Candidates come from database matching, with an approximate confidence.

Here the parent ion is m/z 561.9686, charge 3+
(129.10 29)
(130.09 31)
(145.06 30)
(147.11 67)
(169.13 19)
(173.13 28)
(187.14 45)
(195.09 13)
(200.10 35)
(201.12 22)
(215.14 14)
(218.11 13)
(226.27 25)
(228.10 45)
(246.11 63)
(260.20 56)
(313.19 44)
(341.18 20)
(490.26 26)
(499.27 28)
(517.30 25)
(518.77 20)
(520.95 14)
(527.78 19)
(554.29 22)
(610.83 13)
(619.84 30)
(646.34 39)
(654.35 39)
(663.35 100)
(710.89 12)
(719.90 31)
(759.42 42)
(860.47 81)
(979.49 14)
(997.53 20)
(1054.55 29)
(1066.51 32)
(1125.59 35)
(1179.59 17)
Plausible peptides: {"SGTLSLAGHTIEAGEIK": "99%"}
Modified residues: none
Molecular formula: C72H122N20O26
Calculated mass: 1682.8839 Da
Mass error: +0.0 ppm
Share of listed intensity explained: 84%
Cleavages seen: 13 of 16
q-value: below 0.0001
Species: Chlamydomonas reinhardtii
Observed mass: 1682.884 Da
Explained peaks: {"147.11": "y1", "260.20": "y2", "517.30": "y5", "646.34": "y6", "759.42": "y7", "860.47": "y8", "997.53": "y9", "499.27": "y9++", "1054.55": "y10", "527.78": "y10++", "1125.59": "y11", "619.84": "y12++", "663.35": "y13++", "719.90": "y14++", "145.06": "b2", "246.11": "b3", "129.10": "y1-H2O", "130.09": "y1-NH3", "490.26": "y9-H2O++", "518.77": "y10-H2O++", "554.29": "y11-H2O++", "610.83": "y12-H2O++", "654.35": "y13-H2O++", "710.89": "y14-H2O++", "228.10": "b3-H2O", "341.18": "b4-H2O", "218.11": "a3", "173.13": "internal LS-CO", "187.14": "internal TL-CO", "195.09": "internal GH", "201.12": "internal LS", "215.14": "internal TL"}

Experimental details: The study covers Synechocystis sp. PCC 6803 and Chlamydomonas reinhardtii. Conditions of this sample: extract: co-immunoprecipitation eluate, in-gel trypsin digest. Enzymatic digestion was performed using trypsin. MS2 fragmentation method: HCD.